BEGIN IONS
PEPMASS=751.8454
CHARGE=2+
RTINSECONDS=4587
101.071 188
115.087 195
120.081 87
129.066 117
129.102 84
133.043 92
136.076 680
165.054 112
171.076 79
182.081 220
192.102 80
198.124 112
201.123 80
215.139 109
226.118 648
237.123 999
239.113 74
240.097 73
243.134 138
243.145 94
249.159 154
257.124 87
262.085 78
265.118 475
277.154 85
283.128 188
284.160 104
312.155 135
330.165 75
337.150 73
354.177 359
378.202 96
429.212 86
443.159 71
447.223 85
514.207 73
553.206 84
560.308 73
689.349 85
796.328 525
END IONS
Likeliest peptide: TYLESLPQQC[+57.0215]TY [99%]
PTMs: carbamidomethylation on C10; Elemental formula: C66H99N15O23S; Theoretical neutral mass: 1501.6759 Da; Explained intensity: 80%; Backbone bonds with an ion: 6 of 11; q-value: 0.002; Source protein: Bm8924 (Bm8924, A0A7I4NNF9); Taxon: Brugia malayi; Specificity: one end was not made by the enzyme
Ion assignments: imm(Q) (101.071), imm(C(cam)) (133.043), imm(Y) (136.076), y1 (182.081), internal PQ-CO (198.124), internal SL (201.123), internal LE-CO (215.139), internal PQ (226.118), a2 (237.123), internal LE (243.134), internal YL-CO (249.159), internal QQ (257.124), internal C[+57.0215]T (262.085), b2 (265.118), internal YL (277.154), y2 (283.128), internal LES-H2O (312.155), internal LES (330.165), internal PQQ (354.177), b3 (378.202), y3 (443.159), internal PQQC[+57.0215] (514.207), y4-H2O (553.206), b6-H2O (689.349), y6 (796.328)

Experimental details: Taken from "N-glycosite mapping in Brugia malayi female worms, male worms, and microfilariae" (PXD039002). Sample source (organism): Brugia malayi. Conditions of this sample: material: microfilariae; time: microfilariae; treatment: PNGase F deglycosylation in 18O water; extract: total tryptic peptides (no enrichment). Digestion: trypsin. Spectra were acquired by HCD fragmentation; the instrument was Q Exactive.